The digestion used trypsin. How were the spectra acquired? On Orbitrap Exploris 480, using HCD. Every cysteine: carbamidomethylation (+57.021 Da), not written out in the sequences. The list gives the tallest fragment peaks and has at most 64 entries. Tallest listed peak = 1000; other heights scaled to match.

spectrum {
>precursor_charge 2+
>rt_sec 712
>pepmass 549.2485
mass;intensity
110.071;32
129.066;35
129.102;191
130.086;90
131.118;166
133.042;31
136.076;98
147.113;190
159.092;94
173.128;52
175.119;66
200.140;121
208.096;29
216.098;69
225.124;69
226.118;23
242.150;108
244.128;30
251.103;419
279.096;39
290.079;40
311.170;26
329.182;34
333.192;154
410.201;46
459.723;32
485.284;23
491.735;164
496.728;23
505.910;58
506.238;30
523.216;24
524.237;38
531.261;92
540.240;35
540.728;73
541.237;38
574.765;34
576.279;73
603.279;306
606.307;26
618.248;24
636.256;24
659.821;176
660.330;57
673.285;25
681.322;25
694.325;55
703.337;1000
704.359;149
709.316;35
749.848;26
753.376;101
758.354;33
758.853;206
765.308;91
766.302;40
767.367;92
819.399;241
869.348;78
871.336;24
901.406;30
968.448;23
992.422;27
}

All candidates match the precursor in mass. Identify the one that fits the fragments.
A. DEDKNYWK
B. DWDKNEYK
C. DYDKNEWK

DYDKNEWK, option C. A count of matched b and y ions gives 4 for A, 2 for B and 10 for C.

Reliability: high, 99%
Peak identities:
- a2, 251.103
- y6, 819.399
- y1-H2O, 129.102
- y1, 147.113
- y7^2+, 491.735
- y2, 333.192
- y5, 704.359
- Imm-Y, 136.076
- Imm-W, 159.092
- b6, 765.308
- y1-NH3, 130.086
- y4, 576.279
- parent-NH3^2+, 540.728
- y6^2+, 410.201
- b2, 279.096
- parent-H2O^2+, 540.240
- b5, 636.256
- b5-H2O, 618.248